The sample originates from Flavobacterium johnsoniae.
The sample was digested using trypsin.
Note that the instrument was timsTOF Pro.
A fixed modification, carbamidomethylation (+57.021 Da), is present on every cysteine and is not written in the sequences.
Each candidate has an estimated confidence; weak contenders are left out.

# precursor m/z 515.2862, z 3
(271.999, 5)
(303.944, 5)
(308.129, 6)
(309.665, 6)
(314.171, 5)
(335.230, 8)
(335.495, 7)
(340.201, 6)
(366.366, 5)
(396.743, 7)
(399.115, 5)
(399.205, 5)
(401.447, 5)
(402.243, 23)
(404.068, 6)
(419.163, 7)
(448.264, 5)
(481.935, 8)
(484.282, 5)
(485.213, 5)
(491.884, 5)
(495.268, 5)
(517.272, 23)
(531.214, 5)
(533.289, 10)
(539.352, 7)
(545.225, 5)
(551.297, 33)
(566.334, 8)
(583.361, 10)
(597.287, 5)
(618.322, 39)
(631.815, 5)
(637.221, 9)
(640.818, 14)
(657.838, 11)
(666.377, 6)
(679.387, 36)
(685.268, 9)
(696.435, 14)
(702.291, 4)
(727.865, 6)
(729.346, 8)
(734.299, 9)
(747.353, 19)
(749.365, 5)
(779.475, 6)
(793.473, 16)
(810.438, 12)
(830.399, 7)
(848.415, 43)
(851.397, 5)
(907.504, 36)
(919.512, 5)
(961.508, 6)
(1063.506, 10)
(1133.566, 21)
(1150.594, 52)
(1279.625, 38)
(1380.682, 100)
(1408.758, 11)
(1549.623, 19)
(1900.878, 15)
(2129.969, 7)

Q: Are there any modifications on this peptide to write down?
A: The answer is no.

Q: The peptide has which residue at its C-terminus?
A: R (arginine).

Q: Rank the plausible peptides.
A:
1) LKNQVITETDLNR, 0.99

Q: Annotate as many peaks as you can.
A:
- 309.665: y5++
- 402.243: y3
- 484.282: b4
- 517.272: y4
- 566.334: b5-NH3
- 583.361: b5
- 618.322: y5
- 696.435: b6
- 729.346: y6-H2O
- 747.353: y6
- 779.475: b7-H2O
- 830.399: y7-H2O
- 848.415: y7
- 961.508: y8
Likely co-fragmented peptide: YTENEDIKTFAGR, charge 3, m/z 515.25; its peaks: y5 551.297, y6 679.387, y8 907.504, y11 1279.625, y12 1380.682